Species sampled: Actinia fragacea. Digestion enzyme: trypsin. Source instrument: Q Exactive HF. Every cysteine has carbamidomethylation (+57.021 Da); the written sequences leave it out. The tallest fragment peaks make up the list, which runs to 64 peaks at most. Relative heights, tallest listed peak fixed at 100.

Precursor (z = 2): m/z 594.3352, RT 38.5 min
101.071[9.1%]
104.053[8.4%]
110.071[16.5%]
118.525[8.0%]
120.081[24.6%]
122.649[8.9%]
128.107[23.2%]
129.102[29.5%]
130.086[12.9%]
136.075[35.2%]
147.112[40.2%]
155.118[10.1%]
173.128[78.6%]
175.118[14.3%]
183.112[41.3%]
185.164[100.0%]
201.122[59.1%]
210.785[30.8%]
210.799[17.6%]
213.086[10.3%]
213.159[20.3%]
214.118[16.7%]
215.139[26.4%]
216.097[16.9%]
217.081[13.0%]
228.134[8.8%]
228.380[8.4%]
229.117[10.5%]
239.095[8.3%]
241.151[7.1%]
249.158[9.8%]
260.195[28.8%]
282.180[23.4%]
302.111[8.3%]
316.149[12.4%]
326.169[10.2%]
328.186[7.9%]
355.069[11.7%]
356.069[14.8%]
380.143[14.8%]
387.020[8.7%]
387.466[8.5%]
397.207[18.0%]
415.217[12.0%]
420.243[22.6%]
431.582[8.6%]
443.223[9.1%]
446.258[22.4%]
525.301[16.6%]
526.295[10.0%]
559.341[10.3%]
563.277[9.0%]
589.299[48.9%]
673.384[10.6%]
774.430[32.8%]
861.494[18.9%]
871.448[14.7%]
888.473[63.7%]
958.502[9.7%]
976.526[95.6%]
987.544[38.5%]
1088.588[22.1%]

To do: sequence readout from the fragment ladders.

From precursor m/z 594.3352 and charge 2+, the neutral mass comes to 1186.656 Da.

y ladder, read from the C-terminal end, beginning with water plus a proton (19.018):
y1 147.112: +128.094 = K
y2 260.195: +113.083 = L/I
y? 446.258: +186.063 = tentatively W, or A + D, or E + G, order unknown
y? 559.341: +113.083 = L/I
y? 673.384: +114.043 = N
y? 774.430: +101.046 = T
y? 888.473: +114.043 = N
y? 987.544: +99.071 = V
y? 1088.588: +101.044 = T
Delta (MH+ - last y): 99.08 = V

The steps fix VTVNTNL<186.063>LK, where a mass stands for residues that they leave open. Leu and Ile weigh the same, so both are written L.

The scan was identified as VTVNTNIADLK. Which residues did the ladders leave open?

186.063: AD, 186.064 by calculation
The peptide's calculated mass is 1186.656 Da.

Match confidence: 99%
Peak identities:
  129.102 y1-H2O
  130.086 y1-NH3
  147.112 y1
  173.128 a2
  183.112 b2-H2O
  201.122 b2
  260.195 y2
  282.180 b3-H2O
  397.207 b4-NH3
  443.223 internal NTNI
  446.258 y4
  559.341 y5
  673.384 y6
  774.430 y7
  871.448 y8-NH3
  888.473 y8
  987.544 y9
  1088.588 y10